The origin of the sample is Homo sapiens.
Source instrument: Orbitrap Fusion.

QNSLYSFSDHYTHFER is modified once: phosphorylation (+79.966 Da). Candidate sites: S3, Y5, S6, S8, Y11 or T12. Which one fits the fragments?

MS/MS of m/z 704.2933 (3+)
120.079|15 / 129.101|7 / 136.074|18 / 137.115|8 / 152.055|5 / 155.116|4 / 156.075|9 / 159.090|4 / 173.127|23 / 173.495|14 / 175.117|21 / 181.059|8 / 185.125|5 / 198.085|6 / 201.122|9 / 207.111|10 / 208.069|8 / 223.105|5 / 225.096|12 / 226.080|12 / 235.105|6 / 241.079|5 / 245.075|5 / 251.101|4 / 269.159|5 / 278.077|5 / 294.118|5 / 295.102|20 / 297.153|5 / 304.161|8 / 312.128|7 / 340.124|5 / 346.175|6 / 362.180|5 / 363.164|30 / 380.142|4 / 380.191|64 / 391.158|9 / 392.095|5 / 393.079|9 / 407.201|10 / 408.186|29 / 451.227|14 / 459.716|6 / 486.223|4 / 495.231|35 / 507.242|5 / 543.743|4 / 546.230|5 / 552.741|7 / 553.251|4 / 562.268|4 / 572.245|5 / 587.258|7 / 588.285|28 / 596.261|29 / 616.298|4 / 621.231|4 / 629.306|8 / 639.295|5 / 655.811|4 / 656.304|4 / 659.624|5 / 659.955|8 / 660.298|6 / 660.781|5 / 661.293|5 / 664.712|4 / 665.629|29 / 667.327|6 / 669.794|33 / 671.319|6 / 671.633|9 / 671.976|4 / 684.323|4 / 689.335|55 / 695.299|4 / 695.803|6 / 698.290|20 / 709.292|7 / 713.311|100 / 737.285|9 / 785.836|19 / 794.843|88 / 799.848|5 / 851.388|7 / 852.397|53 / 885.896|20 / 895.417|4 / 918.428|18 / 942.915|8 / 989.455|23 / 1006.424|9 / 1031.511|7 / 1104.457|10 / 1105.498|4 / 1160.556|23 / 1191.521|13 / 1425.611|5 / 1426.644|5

QNS[+79.9663]LYSFSDHYTHFER, modified at S3. The site that agrees with y12++ at 794.843 and y13++ at 851.388 is S3 and not Y5. Fits S3, not S6: y12++ at 794.843 and y13++ at 851.388. Compatible with y9++ at 596.261, y10++ at 669.794 and y12++ at 794.843: S3. Not compatible: S8.

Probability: 99%
Annotated peaks:
120.079: imm. F
136.074: imm. Y
175.117: y1+
207.111: int. SF-CO
223.105: int. YS-CO
225.096: b2-H2O+
226.080: b2-NH3+
235.105: int. SF
251.101: int. YS
304.161: y2+
312.128: b3-H3PO4+
340.124: int. SDH
392.095: b3-H2O+
393.079: b3-NH3+
451.227: y3+
486.223: y7-H2O++
495.231: y7++
543.743: y8-H2O++
552.741: y8++
553.251: y8++ 13C
587.258: y9-H2O++
588.285: y4+
596.261: y9++
621.231: b10-H2O++
669.794: y10++
671.319: y5-H2O+
671.633: precursor-H3PO4+++
671.976: precursor-H3PO4+++ 13C
689.335: y5+
698.290: precursor-H2O+++
713.311: y11++
785.836: y12-H2O++
794.843: y12++
851.388: y13++
852.397: y6+
885.896: y14-H3PO4++
942.915: y15-H3PO4++
989.455: y7+
1191.521: y9+
1425.611: y11+